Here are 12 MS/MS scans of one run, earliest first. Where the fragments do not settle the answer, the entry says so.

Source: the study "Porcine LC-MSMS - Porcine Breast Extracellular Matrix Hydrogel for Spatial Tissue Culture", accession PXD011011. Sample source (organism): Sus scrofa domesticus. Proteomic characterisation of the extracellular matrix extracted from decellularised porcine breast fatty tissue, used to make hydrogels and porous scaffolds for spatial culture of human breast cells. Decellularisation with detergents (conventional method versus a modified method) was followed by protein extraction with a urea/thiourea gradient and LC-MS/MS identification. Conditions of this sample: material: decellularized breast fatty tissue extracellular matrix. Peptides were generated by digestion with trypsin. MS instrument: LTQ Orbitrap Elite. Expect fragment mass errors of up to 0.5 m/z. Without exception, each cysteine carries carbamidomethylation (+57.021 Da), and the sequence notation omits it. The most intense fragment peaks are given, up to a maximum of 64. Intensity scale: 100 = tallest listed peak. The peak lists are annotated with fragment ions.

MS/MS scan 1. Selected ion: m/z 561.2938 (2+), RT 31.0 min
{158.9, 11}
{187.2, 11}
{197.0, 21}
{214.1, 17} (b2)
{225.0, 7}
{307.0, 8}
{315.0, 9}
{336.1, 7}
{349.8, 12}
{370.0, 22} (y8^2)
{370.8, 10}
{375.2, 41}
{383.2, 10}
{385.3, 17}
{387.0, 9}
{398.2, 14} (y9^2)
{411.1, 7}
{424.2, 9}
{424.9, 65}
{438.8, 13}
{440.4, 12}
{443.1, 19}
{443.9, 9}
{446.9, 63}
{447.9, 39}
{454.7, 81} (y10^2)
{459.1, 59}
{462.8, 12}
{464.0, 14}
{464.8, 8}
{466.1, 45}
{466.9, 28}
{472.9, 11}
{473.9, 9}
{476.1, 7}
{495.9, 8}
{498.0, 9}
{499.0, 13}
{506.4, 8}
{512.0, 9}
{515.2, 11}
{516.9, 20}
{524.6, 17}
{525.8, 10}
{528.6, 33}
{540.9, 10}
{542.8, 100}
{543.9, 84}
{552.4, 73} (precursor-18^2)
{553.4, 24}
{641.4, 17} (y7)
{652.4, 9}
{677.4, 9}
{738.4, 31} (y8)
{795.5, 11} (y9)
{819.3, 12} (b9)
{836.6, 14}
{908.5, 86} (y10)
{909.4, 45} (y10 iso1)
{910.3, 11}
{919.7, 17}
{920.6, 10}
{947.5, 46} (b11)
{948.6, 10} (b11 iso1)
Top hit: GRP[Oxidation]GPP[Oxidation]GPAGAR (prob. 70%)
Neutral mass: 1120.573 Da

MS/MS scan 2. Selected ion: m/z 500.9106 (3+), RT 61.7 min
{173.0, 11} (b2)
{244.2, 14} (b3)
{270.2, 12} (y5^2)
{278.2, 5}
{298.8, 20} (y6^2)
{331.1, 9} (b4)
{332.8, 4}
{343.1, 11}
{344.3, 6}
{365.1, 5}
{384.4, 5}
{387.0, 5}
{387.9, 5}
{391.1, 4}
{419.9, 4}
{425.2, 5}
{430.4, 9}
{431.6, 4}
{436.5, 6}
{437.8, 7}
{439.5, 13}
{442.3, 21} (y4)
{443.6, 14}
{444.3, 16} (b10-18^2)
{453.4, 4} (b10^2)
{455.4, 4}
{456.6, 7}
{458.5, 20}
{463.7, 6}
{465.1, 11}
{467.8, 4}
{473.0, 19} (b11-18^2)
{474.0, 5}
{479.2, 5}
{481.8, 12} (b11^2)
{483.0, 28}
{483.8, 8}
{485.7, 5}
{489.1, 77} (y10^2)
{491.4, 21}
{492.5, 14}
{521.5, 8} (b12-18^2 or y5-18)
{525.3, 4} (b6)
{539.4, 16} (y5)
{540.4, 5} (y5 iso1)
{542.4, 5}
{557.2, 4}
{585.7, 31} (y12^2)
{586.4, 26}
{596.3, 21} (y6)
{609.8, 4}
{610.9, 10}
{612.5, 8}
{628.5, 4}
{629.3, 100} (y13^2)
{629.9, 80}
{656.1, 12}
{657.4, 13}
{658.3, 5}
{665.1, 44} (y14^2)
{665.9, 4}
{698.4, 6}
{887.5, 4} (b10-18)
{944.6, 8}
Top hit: DGASGHP[Oxidation]GPIGPP[Oxidation]GPR (prob. 65%)
Neutral mass: 1499.710 Da

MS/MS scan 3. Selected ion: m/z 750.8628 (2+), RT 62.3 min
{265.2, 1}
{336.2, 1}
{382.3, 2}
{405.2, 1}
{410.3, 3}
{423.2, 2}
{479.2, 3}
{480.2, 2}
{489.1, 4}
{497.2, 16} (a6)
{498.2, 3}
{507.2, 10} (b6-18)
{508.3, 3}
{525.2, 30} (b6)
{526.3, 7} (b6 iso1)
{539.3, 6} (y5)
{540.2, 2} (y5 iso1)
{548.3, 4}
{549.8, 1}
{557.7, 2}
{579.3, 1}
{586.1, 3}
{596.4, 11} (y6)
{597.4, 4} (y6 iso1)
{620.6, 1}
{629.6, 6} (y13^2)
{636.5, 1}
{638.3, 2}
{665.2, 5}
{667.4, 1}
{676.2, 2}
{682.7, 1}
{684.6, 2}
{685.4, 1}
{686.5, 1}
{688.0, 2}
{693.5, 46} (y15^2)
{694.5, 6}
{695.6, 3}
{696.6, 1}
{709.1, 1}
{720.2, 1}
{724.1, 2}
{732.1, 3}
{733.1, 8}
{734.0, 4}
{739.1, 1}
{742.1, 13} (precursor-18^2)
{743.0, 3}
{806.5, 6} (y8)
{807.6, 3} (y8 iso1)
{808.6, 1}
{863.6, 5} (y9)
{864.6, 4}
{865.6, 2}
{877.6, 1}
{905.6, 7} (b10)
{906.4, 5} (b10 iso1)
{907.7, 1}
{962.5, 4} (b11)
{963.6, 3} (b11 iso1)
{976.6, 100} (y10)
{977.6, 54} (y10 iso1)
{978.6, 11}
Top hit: DGASGHP[Oxidation]GPIGPP[Oxidation]GPR (prob. 65%)
Neutral mass: 1499.711 Da

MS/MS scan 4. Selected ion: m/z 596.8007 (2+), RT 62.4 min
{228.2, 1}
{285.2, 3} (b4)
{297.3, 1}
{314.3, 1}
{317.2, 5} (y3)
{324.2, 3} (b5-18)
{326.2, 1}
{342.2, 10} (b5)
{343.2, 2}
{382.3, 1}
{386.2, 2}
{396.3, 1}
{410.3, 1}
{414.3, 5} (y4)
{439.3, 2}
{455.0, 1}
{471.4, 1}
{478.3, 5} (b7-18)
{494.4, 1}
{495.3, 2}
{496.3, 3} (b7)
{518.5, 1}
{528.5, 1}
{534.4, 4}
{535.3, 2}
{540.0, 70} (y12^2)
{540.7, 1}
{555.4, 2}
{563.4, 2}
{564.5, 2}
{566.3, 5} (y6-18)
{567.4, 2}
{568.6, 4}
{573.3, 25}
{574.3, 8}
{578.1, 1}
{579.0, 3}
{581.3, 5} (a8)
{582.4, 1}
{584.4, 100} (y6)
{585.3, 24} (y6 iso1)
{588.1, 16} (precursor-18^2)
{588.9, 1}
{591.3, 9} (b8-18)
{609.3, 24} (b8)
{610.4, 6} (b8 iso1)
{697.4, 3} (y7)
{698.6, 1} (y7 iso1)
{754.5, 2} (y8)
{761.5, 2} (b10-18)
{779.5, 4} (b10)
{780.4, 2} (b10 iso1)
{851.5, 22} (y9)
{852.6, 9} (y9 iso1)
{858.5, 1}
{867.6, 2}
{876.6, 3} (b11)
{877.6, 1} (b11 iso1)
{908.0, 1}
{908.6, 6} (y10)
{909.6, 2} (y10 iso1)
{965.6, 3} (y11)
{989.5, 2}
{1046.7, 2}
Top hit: GGP[Oxidation]GGPGLP[Oxidation]GPP[Oxidation]GK (prob. 90%)
PTMs: oxidation on P3, oxidation on P9 and oxidation on P12
Formula: C51H81N15O18
Precursor error: -1.3 ppm
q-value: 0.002
Neutral mass: 1191.587 Da

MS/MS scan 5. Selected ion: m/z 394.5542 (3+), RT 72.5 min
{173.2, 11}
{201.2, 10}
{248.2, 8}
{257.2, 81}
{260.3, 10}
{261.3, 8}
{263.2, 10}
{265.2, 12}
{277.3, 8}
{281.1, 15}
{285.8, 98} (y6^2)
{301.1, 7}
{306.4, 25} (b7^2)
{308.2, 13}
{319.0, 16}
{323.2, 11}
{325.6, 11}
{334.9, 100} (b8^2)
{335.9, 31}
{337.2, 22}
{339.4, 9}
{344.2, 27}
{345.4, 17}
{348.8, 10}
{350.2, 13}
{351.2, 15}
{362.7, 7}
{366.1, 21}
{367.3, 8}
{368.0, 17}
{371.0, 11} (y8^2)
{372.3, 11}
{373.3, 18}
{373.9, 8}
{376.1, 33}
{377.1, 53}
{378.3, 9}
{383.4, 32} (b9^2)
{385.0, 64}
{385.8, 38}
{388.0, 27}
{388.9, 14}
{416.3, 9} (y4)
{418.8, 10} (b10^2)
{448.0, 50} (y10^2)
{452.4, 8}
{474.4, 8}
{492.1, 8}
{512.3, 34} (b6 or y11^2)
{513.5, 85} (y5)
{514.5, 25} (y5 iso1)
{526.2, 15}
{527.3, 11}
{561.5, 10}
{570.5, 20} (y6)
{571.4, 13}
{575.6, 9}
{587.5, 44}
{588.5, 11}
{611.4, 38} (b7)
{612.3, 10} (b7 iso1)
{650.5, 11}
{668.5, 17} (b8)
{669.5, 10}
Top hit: TGQPGAVGPAGIR with an M+1 precursor (prob. 99%)
PTMs: none
Formula: C50H85N17O16
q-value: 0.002
Neutral mass: 1180.641 Da (M+1 peak)

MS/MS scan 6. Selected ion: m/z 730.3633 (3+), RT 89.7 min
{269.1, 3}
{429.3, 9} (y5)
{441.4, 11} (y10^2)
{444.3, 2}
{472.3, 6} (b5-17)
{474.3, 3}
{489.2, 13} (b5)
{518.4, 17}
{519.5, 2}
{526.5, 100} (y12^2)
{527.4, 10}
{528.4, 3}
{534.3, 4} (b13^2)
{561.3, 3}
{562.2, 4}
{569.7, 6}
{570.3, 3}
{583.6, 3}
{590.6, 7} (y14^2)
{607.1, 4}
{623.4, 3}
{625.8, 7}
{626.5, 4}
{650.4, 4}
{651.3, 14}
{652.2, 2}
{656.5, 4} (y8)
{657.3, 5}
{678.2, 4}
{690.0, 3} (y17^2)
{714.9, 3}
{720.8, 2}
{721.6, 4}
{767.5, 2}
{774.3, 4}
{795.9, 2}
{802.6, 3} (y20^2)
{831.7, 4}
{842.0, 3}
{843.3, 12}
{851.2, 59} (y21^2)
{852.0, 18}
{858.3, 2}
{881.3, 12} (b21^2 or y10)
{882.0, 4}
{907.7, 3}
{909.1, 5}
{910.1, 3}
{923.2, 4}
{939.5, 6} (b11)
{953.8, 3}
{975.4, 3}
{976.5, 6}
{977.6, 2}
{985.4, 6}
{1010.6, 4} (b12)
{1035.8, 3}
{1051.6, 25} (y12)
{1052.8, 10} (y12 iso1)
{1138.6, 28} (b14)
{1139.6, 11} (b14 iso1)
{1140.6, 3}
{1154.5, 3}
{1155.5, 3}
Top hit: GYPGNPGPAGAAGAP[Oxidation]GPQGAVGPAGK (prob. 70%)
Neutral mass: 2188.068 Da

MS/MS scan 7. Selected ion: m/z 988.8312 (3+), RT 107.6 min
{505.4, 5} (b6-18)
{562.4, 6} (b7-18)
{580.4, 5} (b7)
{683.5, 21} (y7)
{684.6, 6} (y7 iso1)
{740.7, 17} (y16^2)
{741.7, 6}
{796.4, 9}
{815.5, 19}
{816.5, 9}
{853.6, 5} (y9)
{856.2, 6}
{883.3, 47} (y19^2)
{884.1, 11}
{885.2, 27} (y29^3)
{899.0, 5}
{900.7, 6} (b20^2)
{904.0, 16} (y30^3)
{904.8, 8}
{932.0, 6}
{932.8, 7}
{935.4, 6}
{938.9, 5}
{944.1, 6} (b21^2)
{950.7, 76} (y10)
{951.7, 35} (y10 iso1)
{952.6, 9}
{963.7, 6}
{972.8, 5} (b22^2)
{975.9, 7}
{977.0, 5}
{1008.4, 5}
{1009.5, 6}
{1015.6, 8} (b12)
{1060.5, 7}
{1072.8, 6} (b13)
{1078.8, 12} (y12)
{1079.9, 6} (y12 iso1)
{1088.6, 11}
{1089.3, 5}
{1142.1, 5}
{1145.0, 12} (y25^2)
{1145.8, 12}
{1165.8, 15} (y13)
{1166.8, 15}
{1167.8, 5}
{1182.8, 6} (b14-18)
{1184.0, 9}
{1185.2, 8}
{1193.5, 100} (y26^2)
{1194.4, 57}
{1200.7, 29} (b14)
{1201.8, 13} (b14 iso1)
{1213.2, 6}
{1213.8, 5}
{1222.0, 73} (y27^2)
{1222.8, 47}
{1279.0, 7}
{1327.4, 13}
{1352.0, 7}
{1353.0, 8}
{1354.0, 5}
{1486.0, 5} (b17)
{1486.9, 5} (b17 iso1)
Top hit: GPTGPIGPP[Oxidation]GPAGQP[Oxidation]GDKGESGAPGLP[Oxidation]GIAGPR (prob. 60%)
Neutral mass: 2963.472 Da

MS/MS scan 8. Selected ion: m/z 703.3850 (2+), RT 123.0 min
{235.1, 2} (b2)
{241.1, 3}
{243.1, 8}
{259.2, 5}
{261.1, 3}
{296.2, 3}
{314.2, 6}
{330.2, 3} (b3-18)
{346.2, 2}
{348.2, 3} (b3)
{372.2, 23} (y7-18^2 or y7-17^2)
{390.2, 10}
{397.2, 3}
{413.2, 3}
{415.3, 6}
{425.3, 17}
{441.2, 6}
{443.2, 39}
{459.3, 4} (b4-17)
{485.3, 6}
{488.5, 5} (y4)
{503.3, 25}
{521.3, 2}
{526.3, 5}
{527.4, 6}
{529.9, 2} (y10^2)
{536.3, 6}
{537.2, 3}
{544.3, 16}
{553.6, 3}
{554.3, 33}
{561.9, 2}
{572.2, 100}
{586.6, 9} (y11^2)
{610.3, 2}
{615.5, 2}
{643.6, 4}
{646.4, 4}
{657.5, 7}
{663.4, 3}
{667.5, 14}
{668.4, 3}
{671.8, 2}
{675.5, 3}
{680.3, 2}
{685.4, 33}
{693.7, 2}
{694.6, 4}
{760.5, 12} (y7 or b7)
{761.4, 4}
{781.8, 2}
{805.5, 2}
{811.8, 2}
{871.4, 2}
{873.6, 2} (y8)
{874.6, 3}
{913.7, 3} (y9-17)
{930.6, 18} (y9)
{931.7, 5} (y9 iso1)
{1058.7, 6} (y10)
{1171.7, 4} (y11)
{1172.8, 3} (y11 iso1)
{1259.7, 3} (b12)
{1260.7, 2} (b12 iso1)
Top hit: AYLQGLNSADLLK (prob. 99%)
PTMs: none
Formula: C63H104N16O20
Precursor error: -4.1 ppm
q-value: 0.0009
Neutral mass: 1404.755 Da

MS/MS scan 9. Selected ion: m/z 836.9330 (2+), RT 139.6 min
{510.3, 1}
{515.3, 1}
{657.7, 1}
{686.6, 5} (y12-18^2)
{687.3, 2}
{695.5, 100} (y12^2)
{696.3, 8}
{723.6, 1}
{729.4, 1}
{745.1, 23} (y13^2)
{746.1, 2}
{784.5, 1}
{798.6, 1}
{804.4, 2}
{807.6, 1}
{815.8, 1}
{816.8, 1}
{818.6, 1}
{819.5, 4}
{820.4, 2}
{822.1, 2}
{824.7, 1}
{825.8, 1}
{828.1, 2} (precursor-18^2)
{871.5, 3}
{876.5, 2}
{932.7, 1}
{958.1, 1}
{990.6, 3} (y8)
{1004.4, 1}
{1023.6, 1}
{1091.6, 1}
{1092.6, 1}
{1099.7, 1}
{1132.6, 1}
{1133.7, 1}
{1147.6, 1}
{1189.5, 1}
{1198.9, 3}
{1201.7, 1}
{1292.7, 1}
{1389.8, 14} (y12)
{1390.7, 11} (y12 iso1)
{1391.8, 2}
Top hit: AIVPSNTDFAFSLYK (prob. 99%)
PTMs: none
Formula: C79H117N17O23
Precursor error: +0.4 ppm
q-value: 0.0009
Neutral mass: 1671.851 Da

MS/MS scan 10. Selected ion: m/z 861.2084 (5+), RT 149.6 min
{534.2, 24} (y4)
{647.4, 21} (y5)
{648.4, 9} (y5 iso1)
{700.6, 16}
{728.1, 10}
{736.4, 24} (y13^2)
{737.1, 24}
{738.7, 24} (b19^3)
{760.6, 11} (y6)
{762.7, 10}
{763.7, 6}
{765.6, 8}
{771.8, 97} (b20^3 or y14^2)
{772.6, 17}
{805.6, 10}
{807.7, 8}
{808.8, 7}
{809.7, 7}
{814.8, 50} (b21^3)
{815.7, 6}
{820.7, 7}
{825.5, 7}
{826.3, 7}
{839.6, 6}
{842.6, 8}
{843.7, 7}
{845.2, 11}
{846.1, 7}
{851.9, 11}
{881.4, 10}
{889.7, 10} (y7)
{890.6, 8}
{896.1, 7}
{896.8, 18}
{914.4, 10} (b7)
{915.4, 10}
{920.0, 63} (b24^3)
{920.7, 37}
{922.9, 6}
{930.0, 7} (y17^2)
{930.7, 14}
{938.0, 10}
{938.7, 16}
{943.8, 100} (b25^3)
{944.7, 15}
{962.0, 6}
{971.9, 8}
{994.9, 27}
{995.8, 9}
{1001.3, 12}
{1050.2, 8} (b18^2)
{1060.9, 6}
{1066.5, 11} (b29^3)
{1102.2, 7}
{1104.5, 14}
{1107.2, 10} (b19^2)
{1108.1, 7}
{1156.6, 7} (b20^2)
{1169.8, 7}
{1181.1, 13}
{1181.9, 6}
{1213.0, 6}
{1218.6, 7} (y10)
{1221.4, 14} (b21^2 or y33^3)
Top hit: KNHEEEM[Oxidation]RDLQNVSTGDVNVEMNAAPGVDLTELLNNMR with an M+3 precursor (prob. 60%) / KNH[Oxidation]EEEMRDLQNVSTGDVNVEMNAAPGVDLTELLNNMR with an M+3 precursor (prob. 10%) / KNHEEEMRDLQNVSTGDVNVEM[Oxidation]NAAPGVDLTELLNNMR with an M+3 precursor (prob. 10%) / KNHEEEMRDLQNVSTGDVNVEMNAAP[Oxidation]GVDLTELLNNMR with an M+3 precursor (prob. 5%)
Neutral mass: 4301.006 Da (M+3 peak)

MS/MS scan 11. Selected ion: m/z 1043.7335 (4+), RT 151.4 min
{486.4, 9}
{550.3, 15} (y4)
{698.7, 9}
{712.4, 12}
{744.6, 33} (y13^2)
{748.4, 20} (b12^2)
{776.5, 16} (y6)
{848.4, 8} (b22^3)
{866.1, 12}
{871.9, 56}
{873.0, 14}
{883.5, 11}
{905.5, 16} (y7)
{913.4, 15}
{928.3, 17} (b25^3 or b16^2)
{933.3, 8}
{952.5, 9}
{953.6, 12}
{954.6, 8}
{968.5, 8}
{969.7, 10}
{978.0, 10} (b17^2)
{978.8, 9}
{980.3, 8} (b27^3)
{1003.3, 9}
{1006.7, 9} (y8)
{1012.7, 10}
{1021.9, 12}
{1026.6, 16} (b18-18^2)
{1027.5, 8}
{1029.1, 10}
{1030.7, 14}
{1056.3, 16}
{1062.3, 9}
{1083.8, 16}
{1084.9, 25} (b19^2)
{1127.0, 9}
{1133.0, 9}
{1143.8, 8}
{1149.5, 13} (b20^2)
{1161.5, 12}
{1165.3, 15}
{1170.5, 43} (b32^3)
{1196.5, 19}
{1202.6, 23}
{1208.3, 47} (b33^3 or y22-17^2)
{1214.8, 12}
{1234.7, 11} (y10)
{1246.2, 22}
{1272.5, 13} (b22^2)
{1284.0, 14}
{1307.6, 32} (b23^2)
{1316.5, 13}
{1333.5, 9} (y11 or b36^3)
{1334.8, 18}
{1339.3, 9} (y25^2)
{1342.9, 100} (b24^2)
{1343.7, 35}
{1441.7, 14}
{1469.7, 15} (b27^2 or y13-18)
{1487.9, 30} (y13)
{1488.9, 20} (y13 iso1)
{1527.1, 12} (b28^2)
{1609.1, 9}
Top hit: NHEEEMRDLQNVSTGDVN[Deamidated]VEMNAAPGVDLTELLNNM[Oxidation]R (prob. 70%) / NHEEEMRDLQNVSTGDVNVEMN[Deamidated]AAPGVDLTELLNNM[Oxidation]R (prob. 10%) / NHEEEMRDLQNVSTGDVNVEMNAAPGVDLTELLNNM[Oxidation]R with an M+1 precursor (prob. 10%)
Neutral mass: 4170.905 Da

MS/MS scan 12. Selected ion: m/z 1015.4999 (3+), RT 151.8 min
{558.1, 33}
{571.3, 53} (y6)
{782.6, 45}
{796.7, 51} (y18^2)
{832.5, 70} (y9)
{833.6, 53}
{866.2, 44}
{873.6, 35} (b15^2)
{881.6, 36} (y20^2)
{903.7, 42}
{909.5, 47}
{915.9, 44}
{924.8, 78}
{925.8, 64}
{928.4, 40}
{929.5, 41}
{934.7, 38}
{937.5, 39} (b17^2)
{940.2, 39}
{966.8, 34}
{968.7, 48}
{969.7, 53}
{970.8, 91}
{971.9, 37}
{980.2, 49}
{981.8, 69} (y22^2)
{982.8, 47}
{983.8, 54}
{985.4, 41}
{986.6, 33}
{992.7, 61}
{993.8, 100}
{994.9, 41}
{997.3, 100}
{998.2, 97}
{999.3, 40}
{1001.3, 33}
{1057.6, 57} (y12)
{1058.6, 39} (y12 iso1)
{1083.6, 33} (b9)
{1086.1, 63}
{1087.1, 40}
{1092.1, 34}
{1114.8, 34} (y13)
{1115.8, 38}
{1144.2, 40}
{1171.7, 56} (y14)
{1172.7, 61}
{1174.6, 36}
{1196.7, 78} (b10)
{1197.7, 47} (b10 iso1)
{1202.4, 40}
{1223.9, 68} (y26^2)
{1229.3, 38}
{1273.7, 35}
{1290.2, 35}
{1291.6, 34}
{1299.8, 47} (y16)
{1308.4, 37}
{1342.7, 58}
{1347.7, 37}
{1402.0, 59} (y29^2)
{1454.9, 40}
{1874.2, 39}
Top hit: ELEQVCNPIISGLYQ[Deamidated]GAGGPGAGGFGAQAPK (prob. 70%) / ELEQVCNPIISGLYQGAGGPGAGGFGAQAPK with an M+1 precursor (prob. 15%)
Neutral mass: 3043.478 Da